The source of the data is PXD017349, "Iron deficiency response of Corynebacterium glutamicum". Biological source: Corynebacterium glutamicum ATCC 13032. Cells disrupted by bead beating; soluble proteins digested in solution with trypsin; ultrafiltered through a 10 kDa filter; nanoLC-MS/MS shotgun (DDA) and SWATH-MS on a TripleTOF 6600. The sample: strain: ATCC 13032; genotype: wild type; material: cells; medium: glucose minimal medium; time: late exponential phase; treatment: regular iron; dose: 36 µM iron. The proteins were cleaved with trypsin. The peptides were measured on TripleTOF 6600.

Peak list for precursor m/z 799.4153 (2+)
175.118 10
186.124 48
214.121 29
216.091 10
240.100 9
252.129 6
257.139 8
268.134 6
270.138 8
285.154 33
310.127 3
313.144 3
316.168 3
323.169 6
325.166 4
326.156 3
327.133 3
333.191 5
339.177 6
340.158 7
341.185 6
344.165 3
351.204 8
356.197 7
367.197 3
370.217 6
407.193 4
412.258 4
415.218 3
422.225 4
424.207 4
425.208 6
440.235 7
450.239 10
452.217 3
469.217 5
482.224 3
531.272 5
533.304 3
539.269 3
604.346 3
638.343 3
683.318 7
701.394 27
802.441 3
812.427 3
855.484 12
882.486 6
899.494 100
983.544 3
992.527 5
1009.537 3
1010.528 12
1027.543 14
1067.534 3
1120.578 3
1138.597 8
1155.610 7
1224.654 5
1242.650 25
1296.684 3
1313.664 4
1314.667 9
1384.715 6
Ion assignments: 175.118 (y1 +R), 333.191 (y3 +AS), 533.304 (y5 +TV), 604.346 (y6 +A), 701.394 (y7 +P), 802.441 (y8 +T), 899.494 (y9 +P), 1027.543 (y10 +Q), 1155.610 (y11 +Q), 1242.650 (y12 +S), 1313.664 (y13 +A), 1384.715 (y14 +A), 214.121 (b2 +NV), 285.154 (b3 +A), 356.197 (b4 +A), 1009.537 (y10-H2O), 1010.528 (y10-NH3), 1138.597 (y11-NH3), 1224.654 (y12-H2O), 268.134 (b3-NH3), 425.208 (b5-H2O), 186.124 (a2), 367.197 (int PTPA)
Likeliest peptide: NVAASQQPTPATVASR
Est. probability: 0.99
Chemical formula: C66H112N22O24
Monoisotopic mass: 1596.8220 Da
Error: -3.7 ppm
Matched intensity: 63%
Bonds covered: 12 of 15
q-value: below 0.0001
Protein match: Acetolactate synthase large subunit (ilvB, P42463)
Organism: Corynebacterium glutamicum